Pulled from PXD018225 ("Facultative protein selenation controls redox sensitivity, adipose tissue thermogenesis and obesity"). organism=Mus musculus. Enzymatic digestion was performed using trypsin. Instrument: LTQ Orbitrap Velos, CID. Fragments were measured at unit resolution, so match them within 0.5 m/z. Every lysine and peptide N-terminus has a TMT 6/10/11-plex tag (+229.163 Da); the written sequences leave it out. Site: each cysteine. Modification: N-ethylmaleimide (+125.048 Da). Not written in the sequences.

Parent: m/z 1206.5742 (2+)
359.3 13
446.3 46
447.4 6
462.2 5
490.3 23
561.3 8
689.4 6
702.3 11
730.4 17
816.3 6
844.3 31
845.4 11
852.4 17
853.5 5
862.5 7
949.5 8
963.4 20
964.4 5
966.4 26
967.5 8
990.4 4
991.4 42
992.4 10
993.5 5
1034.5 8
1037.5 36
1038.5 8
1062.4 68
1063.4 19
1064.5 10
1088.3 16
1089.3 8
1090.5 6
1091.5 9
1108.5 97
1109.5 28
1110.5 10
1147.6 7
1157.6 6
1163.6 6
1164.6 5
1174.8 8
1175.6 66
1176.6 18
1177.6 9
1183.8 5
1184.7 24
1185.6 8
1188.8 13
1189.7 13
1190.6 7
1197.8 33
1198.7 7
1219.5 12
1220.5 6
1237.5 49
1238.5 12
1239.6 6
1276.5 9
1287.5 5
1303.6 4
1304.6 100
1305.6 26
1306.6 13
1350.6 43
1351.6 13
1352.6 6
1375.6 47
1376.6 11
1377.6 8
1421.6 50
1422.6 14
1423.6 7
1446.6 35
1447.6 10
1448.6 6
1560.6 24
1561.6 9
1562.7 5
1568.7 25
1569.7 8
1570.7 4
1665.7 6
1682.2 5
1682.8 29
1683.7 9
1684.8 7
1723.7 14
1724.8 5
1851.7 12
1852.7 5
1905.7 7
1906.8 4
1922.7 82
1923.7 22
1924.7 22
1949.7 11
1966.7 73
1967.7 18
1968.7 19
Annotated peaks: y4+ = 446.3, y5+ +D = 561.3, y6+ +Q = 689.4, y7+ +Y = 852.4, y8+ +N = 966.4, y9+ +A = 1037.5, y10+ +A = 1108.5, y11+ +E = 1237.5, y12+ +L = 1350.6, y13+ +A = 1421.6, y14+ +F = 1568.7, y15+ +N = 1682.8, y17+ +E(-h2o)E = 1922.7, b1+ +E = 359.3, b2+ +M = 490.3, b4+ +E(-h2o)E = 730.4, b5+ +N = 844.3, b6+ +F = 991.4, b7+ +A = 1062.4, b8+ +L = 1175.6, b9+ +E = 1304.6, b10+ +A = 1375.6, b11+ +A = 1446.6, b12+ +N = 1560.6, b13+ +Y = 1723.7, b14+ +Q = 1851.7, y8-NH3+ = 949.5, y10-NH3+ = 1091.5, y11-H2O+ = 1219.5, y15-NH3+ = 1665.7, b8-H2O+ = 1157.6, b9-NH3+ = 1287.5, a2+ = 462.2, a4+ = 702.3, a5+ = 816.3, a6+ = 963.4, a7+ = 1034.5, a8+ = 1147.6, a9+ = 1276.5, prec-H2O++ = 1197.8, y4+ iso1 = 447.4, b5+ iso1 = 845.4, y7+ iso1 = 853.5, y8+ iso1 = 967.5, b6+ iso1 = 992.4, y9+ iso1 = 1038.5, b7+ iso1 = 1063.4, y10+ iso1 = 1109.5, b8+ iso1 = 1176.6, y11+ iso1 = 1238.5, b9+ iso1 = 1305.6, y12+ iso1 = 1351.6, b10+ iso1 = 1376.6, y13+ iso1 = 1422.6, b11+ iso1 = 1447.6, b12+ iso1 = 1561.6, y14+ iso1 = 1569.7, y15+ iso1 = 1683.7, b13+ iso1 = 1724.8, b14+ iso1 = 1852.7, y17+ iso1 = 1923.7
Best match: EME(-h2o)ENFALEAANYQDTIGR
ID confidence: about even
Other contenders: EMEE(-h2o)NFALEAANYQDTIGR [about even]
Too few site-determining ions to place the modification firmly.
Protein's organism: Mus musculus